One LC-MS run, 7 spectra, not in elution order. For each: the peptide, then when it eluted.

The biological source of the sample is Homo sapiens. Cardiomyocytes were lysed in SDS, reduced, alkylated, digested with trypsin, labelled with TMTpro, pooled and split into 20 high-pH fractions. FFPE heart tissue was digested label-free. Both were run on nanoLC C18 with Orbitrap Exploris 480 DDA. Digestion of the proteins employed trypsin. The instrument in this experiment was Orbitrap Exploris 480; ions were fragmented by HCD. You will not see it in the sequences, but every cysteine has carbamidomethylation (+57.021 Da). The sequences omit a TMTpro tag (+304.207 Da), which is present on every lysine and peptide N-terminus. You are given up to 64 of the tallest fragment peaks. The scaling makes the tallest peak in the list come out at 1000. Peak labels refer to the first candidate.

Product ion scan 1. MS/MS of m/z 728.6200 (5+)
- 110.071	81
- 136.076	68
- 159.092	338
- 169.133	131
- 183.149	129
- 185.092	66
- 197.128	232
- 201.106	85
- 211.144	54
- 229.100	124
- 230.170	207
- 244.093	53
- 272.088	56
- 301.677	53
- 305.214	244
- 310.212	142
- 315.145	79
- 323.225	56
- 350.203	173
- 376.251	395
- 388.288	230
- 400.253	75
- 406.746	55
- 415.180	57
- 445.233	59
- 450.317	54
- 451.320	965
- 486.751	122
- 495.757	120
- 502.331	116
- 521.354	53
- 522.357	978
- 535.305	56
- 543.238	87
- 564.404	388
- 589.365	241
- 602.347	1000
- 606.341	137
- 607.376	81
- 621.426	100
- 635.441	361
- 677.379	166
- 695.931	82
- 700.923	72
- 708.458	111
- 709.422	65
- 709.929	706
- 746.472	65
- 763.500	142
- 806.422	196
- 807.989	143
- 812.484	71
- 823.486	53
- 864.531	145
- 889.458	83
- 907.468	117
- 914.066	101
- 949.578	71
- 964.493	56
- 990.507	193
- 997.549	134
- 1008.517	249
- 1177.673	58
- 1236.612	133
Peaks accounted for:
451.320  y1 +K
522.357  y2 +A
621.426  y3 +V
708.458  y4 +S
823.486  y5 +D
997.549  y7 +SS
376.251  b1 +A
602.347  b3 +PE
812.484  b5 +PI
709.929  b8++ +SSK
807.989  b10++ +PV
864.531  b11++ +I
914.066  b12++ +V
700.923  b8-H2O++
169.133  int(PV-CO)
183.149  int(PI-CO)
197.128  int(PV)
211.144  int(PI)
244.093  int(QD)
310.212  int(PVI)
589.365  int(SSK-H2O)
607.376  int(SSK)
305.214  whole tag
Sequence: APEPISSKPVIVTGLQDTTVSSDSVAK (near certain, 99%)
Another precursor seems to contribute: TEAAETTPMWQALK, charge 3, m/z 729.07; its peaks: b2 535.305, y2 564.404, b3 606.341, y3 635.441, b4 677.379, y4 763.500, b5 806.422, b6 907.468, y5 949.578, b7 1008.517, y7 1177.673, b9 1236.612
RT: 105.8 min

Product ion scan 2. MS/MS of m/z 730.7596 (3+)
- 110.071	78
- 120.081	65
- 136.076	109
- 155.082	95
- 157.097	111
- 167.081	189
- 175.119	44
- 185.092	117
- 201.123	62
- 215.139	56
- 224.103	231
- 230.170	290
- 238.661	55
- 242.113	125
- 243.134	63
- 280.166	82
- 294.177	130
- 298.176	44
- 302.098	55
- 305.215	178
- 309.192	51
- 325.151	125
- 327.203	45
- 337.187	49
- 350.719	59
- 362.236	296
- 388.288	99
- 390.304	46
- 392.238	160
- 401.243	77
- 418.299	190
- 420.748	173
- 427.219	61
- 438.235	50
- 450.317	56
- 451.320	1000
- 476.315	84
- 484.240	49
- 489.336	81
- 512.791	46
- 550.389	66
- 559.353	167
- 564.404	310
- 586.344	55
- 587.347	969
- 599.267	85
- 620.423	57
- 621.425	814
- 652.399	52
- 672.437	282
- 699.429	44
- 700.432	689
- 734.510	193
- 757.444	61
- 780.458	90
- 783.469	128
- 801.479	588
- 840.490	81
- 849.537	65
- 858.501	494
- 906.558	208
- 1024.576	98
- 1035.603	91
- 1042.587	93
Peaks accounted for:
451.320  y1 +K
564.404  y2 +L
621.425  y3 +G
734.510  y4 +L
849.537  y5 +D
906.558  y6 +G
1035.603  y7 +E
362.236  b1 +G
587.347  b3 +PQ
700.432  b4 +I
801.479  b5 +T
858.501  b6 +G
1042.587  b8 +PS
783.469  b5-H2O
840.490  b6-H2O
1024.576  b8-H2O
559.353  a3
672.437  a4
155.082  int(GP)
157.097  int(PS-CO)
167.081  int(PS-H2O)
185.092  int(PS)
201.123  int(SL)
215.139  int(IT)
224.103  int(GPS-H2O)
242.113  int(GPS)
243.134  int(LE)
280.166  int(PSL-H2O)
298.176  int(PSL)
302.098  int(EGD)
427.219  int(PSLE)
484.240  int(PSLEG)
599.267  int(PSLEGD)
305.215  whole tag
Sequence: GPQITGPSLEGDLGLK (near certain, 99%)
RT: 108.3 min

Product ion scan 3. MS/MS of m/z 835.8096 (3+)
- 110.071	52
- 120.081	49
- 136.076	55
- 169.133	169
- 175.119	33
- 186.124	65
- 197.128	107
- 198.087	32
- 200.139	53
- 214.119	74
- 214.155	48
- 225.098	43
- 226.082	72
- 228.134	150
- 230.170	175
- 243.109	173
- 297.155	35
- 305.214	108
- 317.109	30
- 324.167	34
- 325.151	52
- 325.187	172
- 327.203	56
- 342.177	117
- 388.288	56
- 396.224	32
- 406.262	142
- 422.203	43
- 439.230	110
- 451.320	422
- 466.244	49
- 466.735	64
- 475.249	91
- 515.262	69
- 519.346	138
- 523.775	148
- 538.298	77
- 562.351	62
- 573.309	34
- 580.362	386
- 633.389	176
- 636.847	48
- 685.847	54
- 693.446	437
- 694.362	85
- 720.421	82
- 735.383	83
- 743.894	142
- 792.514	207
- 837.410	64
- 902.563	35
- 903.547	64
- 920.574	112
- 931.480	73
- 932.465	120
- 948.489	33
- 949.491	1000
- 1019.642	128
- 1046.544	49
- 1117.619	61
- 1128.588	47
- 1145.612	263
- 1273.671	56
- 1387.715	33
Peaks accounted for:
451.320  y1 +K
580.362  y2 +E
693.446  y3 +L
792.514  y4 +V
920.574  y5 +Q
1019.642  y6 +V
406.262  b1 +T
519.346  b2 +L
633.389  b3 +N
720.421  b4 +S
949.491  b6 +ND
1046.544  b7 +P
1145.612  b8 +V
1273.671  b9 +Q
1387.715  b10 +N
562.351  y2-H2O
902.563  y5-H2O
903.547  y5-NH3
931.480  b6-H2O
932.465  b6-NH3
1128.588  b8-NH3
1117.619  a8
169.133  int(PV-CO)
186.124  int(NV-CO)
197.128  int(PV)
200.139  int(LN-CO)
214.119  int(NV)
228.134  int(LN)
243.109  int(QN)
317.109  int(SND)
325.187  int(PVQ)
327.203  int(VVQ)
342.177  int(VQN)
439.230  int(PVQN)
538.298  int(PVQNV)
305.214  whole tag
Sequence: TLNSNDPVQNVVQVLEK (near certain, 99%)
RT: 123.0 min

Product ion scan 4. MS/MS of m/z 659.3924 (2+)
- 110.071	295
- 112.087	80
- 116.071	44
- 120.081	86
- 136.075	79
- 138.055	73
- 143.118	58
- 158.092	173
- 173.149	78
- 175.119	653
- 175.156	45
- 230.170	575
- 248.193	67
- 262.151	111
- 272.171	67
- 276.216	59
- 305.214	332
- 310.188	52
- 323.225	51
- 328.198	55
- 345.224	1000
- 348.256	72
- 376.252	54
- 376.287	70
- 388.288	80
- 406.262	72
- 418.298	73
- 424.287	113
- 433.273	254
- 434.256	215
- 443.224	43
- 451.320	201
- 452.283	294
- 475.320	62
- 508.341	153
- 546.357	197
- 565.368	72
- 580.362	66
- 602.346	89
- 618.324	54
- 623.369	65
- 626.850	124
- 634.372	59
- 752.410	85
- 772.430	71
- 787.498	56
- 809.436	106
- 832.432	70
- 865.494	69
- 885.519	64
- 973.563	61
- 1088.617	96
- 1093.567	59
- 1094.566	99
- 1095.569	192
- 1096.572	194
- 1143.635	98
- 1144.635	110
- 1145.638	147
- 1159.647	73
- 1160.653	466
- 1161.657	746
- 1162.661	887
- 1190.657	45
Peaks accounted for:
175.119  y1 +R
345.224  y3 +GL
772.430  y7
885.519  y8 +I
433.273  b1 +Q
546.357  b2 +I
787.498  b4 +LQ
973.563  b6 +AD
158.092  y1-NH3
328.198  y3-NH3
443.224  y4-NH3
434.256  y8-H2O++
112.087  immonium R-NH3
305.214  whole tag
Sequence: QILQADGLR (near certain, 98%)
RT: 82.5 min

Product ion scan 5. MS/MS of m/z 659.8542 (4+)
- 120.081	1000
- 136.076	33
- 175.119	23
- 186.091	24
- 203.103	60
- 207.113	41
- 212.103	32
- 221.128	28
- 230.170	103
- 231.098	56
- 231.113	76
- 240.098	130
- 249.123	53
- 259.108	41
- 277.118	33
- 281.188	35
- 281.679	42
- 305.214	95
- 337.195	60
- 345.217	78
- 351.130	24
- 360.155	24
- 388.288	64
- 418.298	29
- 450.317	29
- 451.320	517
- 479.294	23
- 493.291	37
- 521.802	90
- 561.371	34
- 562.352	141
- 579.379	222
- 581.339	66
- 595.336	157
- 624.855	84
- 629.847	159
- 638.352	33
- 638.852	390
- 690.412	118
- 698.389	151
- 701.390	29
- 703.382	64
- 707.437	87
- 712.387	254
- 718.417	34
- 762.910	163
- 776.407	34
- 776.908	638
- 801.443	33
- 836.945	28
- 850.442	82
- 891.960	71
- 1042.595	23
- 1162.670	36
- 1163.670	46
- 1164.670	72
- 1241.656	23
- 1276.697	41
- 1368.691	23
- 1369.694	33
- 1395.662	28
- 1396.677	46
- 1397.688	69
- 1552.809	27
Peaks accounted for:
451.320  y1 +K
579.379  y2 +Q
707.437  y3 +Q
718.417  b3 +QRE
493.291  b6++ +PGL
1042.595  b7 +G
521.802  b7++
595.336  b8++ +F
1276.697  b9 +S
638.852  b9++
712.387  b10++ +F
1552.809  b11 +E
776.908  b11++
850.442  b12++ +F
561.371  y2-H2O
562.352  y2-NH3
281.679  y2-NH3++
701.390  b3-NH3
629.847  b9-H2O++
703.382  b10-H2O++
891.960  b13-H2O++
203.103  int(TE-CO)
221.128  int(FT-CO)
231.098  int(TE)
231.113  int(FT-H2O)
249.123  int(FT)
259.108  int(FE-H2O)
277.118  int(FE)
120.081  immonium F
305.214  whole tag
Sequence: QREPGLGFSFEFTEQQK (near certain, 99%)
RT: 103.5 min

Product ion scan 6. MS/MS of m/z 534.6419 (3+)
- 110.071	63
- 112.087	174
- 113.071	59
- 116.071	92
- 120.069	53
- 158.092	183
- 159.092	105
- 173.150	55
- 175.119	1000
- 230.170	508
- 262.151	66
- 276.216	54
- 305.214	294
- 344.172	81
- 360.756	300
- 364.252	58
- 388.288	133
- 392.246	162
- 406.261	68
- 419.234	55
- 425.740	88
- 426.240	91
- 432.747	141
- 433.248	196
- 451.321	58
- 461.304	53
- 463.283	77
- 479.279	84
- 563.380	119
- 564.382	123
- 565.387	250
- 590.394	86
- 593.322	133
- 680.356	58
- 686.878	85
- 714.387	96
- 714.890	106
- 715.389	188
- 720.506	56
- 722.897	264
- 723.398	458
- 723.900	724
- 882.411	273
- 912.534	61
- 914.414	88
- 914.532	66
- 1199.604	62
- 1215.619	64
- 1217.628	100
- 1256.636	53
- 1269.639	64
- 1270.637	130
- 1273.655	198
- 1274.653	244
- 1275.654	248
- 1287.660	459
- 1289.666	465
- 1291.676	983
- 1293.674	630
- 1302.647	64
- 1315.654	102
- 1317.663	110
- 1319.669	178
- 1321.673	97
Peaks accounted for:
175.119  y1 +R
720.506  y3 +LK
360.756  y3++
392.246  b1 +S
479.279  b2 +S
593.322  b3 +N
680.356  b4 +S
882.411  b6 +SD
158.092  y1-NH3
590.394  y2-NH3
364.252  a1
112.087  immonium R-NH3
305.214  whole tag
Sequence: SSNSSDLKR (near certain, 99%)
RT: 49.2 min

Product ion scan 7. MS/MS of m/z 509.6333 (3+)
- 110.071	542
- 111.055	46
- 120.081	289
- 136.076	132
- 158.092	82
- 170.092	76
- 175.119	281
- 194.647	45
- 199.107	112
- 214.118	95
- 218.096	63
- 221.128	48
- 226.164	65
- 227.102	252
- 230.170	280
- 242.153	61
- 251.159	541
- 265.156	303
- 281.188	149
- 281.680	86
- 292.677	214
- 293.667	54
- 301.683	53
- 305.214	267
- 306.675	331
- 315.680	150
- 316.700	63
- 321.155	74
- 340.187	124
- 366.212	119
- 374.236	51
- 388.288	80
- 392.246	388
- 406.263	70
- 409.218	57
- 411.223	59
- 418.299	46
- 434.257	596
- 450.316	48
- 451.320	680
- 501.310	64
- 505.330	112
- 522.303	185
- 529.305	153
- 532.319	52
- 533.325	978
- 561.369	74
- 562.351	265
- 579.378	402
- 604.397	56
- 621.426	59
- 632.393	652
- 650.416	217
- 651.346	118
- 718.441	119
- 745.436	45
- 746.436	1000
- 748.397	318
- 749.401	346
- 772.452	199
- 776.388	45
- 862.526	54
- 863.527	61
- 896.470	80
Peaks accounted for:
451.320  y1 +K
226.164  y1++
579.378  y2 +Q
650.416  y3 +A
434.257  b1 +E
533.325  b2 +V
632.393  b3 +V
746.436  b4 +N
561.369  y2-H2O
562.351  y2-NH3
281.680  y2-NH3++
406.263  a1
505.330  a2
604.397  a3
718.441  a4
214.118  int(VN)
305.214  whole tag
Sequence: EVVNMAQK (near certain, 99%)
Another precursor seems to contribute: SHTFPELAYR, charge 3, m/z 508.94; its peaks: y1 175.119, y3 409.218, y4 522.303, b2 529.305, y5 651.346, y6 748.397
RT: 77.9 min